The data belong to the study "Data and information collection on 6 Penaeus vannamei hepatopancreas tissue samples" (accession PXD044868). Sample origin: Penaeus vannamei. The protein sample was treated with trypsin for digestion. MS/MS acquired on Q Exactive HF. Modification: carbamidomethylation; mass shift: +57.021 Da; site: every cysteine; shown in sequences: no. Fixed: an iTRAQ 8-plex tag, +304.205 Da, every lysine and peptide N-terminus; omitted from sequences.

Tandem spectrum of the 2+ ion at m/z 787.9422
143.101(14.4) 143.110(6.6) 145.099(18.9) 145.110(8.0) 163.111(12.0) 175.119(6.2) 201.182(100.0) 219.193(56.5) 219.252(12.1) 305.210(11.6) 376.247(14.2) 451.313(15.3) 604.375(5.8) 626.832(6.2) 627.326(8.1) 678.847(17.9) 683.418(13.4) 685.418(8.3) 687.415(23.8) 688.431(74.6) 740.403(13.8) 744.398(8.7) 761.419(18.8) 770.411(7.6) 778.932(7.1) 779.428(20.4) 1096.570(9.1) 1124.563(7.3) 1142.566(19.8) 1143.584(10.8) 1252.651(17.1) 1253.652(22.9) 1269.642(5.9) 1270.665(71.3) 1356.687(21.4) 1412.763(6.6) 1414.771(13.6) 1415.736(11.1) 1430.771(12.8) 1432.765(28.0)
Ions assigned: 451.313 [y1 +K], 685.418 [y3 +SF], 376.247 [b1 +A], 761.419 [b4 +NRD], 1124.563 [b7 +ESF], 744.398 [b4-NH3], 1096.570 [a7], 778.932 [prec-H2O^2], 779.428 [prec-NH3^2], 305.210 [whole tag]
Ranked matches:
- ANRDESFK (0.90)
Mods: only the fixed ones
Formula: C54[13C]14H111N19[15N]2O21
Calculated monoisotopic mass: 1573.8674 Da
Error: +1.6 ppm
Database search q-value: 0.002
Source protein: Sodium potassium-transporting ATPase subunit beta (C7M84_008757, A0A3R7M5U5)
Neutral mass: 1573.870 Da
Order not shown by the fragments: N2-D4, S6-F7